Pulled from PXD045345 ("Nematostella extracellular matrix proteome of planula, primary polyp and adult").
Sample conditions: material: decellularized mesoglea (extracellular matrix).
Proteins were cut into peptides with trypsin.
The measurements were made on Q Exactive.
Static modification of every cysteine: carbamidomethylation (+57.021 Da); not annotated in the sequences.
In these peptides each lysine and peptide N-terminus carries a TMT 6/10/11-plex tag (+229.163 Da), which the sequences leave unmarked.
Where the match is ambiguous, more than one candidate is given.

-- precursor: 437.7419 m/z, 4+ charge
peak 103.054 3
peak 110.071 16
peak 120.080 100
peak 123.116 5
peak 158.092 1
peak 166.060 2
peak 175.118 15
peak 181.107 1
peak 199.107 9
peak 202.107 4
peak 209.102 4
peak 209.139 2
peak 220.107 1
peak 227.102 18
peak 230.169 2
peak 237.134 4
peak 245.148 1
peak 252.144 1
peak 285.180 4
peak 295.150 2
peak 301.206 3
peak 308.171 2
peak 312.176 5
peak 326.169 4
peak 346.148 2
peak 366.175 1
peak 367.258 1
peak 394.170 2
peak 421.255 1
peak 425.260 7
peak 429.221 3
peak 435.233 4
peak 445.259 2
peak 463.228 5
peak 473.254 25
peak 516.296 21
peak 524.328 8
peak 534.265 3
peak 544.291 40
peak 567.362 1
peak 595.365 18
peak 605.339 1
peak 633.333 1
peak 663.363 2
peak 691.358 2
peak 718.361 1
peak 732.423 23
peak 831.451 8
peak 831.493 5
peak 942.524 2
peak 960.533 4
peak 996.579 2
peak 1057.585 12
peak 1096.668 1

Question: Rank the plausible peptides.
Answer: ADGAFPEVHAVIHR
Match probability: 99%

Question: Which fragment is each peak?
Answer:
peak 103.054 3 unknown
peak 110.071 16 immonium H
peak 120.080 100 immonium F
peak 123.116 5 unknown
peak 158.092 1 y_1-NH3
peak 166.060 2 unknown
peak 175.118 15 y_1
peak 181.107 1 internal HA-CO
peak 199.107 9 internal PE-CO
peak 202.107 4 unknown
peak 209.102 4 internal HA
peak 209.139 2 internal VH-CO
peak 220.107 1 unknown
peak 227.102 18 internal PE
peak 230.169 2 intact tag
peak 237.134 4 internal VH
peak 245.148 1 unknown
peak 252.144 1 unknown
peak 285.180 4 unknown
peak 295.150 2 y_2-NH3
peak 301.206 3 b_1
peak 308.171 2 internal VHA
peak 312.176 5 y_2
peak 326.169 4 internal PEV
peak 346.148 2 unknown
peak 366.175 1 internal EVH
peak 367.258 1 unknown
peak 394.170 2 unknown
peak 421.255 1 internal HAVI
peak 425.260 7 y_3
peak 429.221 3 unknown
peak 435.233 4 unknown
peak 445.259 2 a_3
peak 463.228 5 internal PEVH
peak 473.254 25 b_3
peak 516.296 21 a_4
peak 524.328 8 y_4
peak 534.265 3 internal PEVHA
peak 544.291 40 b_4
peak 567.362 1 unknown
peak 595.365 18 y_5
peak 605.339 1 unknown
peak 633.333 1 internal PEVHAV
peak 663.363 2 a_5
peak 691.358 2 b_5
peak 718.361 1 unknown
peak 732.423 23 y_6
peak 831.451 8 unknown
peak 831.493 5 y_7
peak 942.524 2 y_8-H2O
peak 960.533 4 y_8
peak 996.579 2 unknown
peak 1057.585 12 y_9
peak 1096.668 1 unknown

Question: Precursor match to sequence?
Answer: Error in ppm: +0.9 (calculated m/z 437.7415).

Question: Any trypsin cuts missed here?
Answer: No missed cleavages.

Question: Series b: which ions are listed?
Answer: b1, b3, b4 and b5.

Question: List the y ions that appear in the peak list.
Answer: y1, y2, y3, y4, y5, y6, y7, y8 and y9.